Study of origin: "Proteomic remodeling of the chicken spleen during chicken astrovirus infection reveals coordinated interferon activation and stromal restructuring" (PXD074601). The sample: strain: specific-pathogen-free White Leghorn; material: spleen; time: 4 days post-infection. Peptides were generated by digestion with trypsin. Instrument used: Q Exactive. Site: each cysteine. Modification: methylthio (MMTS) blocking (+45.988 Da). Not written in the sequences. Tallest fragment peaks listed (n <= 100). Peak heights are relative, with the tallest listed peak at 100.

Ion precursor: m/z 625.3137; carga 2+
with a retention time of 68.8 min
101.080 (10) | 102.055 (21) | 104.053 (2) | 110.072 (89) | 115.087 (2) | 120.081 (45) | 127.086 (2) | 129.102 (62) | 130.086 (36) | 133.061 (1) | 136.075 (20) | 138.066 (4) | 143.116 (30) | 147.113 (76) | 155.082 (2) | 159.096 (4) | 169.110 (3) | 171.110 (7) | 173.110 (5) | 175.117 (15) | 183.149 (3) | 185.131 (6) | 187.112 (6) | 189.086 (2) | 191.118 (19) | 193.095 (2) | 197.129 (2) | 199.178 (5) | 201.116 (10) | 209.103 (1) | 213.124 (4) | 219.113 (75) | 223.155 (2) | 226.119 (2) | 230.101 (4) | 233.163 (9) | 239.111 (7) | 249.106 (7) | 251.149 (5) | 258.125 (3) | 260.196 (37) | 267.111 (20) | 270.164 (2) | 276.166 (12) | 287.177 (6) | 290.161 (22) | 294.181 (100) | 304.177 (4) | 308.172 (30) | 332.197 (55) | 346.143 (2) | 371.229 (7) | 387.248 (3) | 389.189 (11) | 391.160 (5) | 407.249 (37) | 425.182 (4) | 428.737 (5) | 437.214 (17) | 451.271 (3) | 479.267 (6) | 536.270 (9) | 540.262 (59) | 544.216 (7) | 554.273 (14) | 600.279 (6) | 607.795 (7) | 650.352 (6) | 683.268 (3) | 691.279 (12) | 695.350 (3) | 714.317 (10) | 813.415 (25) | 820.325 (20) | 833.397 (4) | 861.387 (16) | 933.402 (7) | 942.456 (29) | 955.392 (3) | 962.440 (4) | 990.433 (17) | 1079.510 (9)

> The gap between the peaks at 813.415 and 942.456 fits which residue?
A difference of 129.041 is observed; it matches glutamate (E), residue mass 129.043.

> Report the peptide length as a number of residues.
10 residues long.

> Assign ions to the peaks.
y1 +K 147.11 | y2 +I 260.20 | y5 +NFE 650.35 | y6 +Y 813.42 | y7 +E 942.46 | y8 +H 1079.51 | y8++ 540.26 | b2 +GI 171.11 | b3 +H 308.17 | b4 +E 437.21 | b5 +Y 600.28 | b6 +N 714.32 | b7 +F 861.39 | b8 +E 990.43 | y1-H2O 129.10 | y1-NH3 130.09 | y3-H2O 371.23 | b3-H2O 290.16 | a2 143.12 | a7 833.40 | a8 962.44 | internal IH-CO 223.16 | internal IH 251.15 | internal HE 267.11 | internal NFE 391.16 | internal YNF 425.18 | internal HEYN 544.22 | Imm-E 102.06 | Imm-H 110.07 | Imm-F 120.08 | Imm-Y 136.08

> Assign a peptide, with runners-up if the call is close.
GIHEYNFEIK [99%]

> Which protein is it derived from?
G protein subunit alpha 13 (GNA13, A0A1D5PQE8), residues 205 to 214.

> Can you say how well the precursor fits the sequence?
From the calculated m/z, 625.3142, an error of -0.8 ppm follows.

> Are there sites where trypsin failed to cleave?
The peptide contains none.

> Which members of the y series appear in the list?
y1, y2, y5, y6, y7 and y8.